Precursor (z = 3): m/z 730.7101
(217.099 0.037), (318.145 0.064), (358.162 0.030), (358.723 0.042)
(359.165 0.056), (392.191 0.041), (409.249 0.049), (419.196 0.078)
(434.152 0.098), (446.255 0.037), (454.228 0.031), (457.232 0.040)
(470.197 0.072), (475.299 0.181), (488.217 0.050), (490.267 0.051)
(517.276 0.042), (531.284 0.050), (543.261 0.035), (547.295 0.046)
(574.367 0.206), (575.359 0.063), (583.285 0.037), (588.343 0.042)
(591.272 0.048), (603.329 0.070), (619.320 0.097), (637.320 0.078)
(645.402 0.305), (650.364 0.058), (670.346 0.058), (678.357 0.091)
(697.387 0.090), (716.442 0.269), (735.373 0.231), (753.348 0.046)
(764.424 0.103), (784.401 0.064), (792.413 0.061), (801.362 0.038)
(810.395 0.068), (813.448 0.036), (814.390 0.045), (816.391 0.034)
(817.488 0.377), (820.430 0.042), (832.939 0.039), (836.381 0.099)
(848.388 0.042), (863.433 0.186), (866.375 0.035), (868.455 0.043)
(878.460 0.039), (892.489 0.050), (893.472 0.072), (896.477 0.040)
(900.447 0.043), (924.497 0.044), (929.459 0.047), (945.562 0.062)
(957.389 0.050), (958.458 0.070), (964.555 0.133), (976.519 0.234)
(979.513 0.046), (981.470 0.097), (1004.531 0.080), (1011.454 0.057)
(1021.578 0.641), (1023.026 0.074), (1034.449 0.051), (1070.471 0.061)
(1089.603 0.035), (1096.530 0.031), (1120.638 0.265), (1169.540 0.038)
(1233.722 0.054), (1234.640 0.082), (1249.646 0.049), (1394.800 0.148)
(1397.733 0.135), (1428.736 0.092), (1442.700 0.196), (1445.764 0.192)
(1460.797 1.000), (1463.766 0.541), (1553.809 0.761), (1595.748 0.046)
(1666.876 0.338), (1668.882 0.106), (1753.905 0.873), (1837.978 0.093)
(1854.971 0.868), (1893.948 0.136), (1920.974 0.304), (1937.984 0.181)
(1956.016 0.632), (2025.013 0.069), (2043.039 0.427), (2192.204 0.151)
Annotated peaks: 475.299 [y4], 574.367 [y5 +V], 645.402 [y6 +A], 716.442 [y7 +A], 358.723 [y7^2], 817.488 [y8 +T], 409.249 [y8^2], 964.555 [y9 +F], 1021.578 [y10 +G], 1120.638 [y11 +V], 1233.722 [y12 +L], 697.387 [y13^2 +C[+57.0215]], 1553.809 [y14 +C[+57.0215]], 1666.876 [y15 +L], 1753.905 [y16 +S], 1854.971 [y17 +T], 1956.016 [y18 +T], 2043.039 [y19 +S], 637.320 [b6], 957.389 [b8 +C[+57.0215]C[+57.0215]], 1070.471 [b9 +L], 1169.540 [b10 +V], 868.455 [y16-18^2], 1937.984 [y18-18], 2025.013 [y19-18], 217.099 [b2-18], 318.145 [b3-18], 419.196 [b4-18], 619.320 [b6-18], 434.152 [int LC[+57.0215]C[+57.0215]]
Candidates:
1. FSTTSLC[+57.0215]C[+57.0215]LVGFTAAVATRK (confidence 0.99)
Chemical formula: C95H156N26O29S2
Calculated monoisotopic mass: 2189.0973 Da
Intensity explained: 53%
Bond coverage: 16 of 19
Protein match: Transmembrane protein 201 (Tmem201, A2A8U2)

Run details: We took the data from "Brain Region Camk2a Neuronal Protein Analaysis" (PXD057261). The sample under study is from Mus musculus. The sample: extract: BONCAT-labelled protein enrichment (DBCO beads). Protease used: trypsin. Data were collected on timsTOF Pro.